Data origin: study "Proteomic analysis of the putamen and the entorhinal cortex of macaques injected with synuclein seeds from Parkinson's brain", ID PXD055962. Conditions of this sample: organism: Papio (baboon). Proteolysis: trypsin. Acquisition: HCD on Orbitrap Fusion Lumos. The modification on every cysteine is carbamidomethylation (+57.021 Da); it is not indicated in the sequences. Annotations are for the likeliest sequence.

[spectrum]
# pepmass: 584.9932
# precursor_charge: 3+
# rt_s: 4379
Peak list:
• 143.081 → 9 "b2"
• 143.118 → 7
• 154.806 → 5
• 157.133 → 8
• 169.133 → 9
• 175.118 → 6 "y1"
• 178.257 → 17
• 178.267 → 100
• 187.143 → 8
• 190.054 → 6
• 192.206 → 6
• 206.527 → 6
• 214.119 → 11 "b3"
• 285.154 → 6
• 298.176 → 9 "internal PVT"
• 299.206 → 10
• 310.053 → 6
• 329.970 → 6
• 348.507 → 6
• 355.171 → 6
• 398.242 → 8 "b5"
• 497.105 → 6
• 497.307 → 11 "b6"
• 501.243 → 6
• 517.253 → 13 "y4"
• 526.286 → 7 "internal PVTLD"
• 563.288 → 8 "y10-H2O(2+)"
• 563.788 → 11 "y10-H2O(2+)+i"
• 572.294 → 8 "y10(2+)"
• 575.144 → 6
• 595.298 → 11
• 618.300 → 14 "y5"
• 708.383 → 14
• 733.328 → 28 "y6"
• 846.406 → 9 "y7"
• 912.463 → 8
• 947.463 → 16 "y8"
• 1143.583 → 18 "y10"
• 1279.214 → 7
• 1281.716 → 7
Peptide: AAAIAVLPVTLDTPMNR
Certainty: 0.99
Modifications: none
Calculated mass: 1751.9604 Da
Precursor error: -1.5 ppm
Bond coverage: 11 of 16
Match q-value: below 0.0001
Protein: Dihydropteridine reductase (QDPR, A0A8I5R6U8)
Protein positions: 174-190
Precursor neutral mass: 1751.958 Da
Stretches of unproven order: I4-A5, P8-V9, P14-N16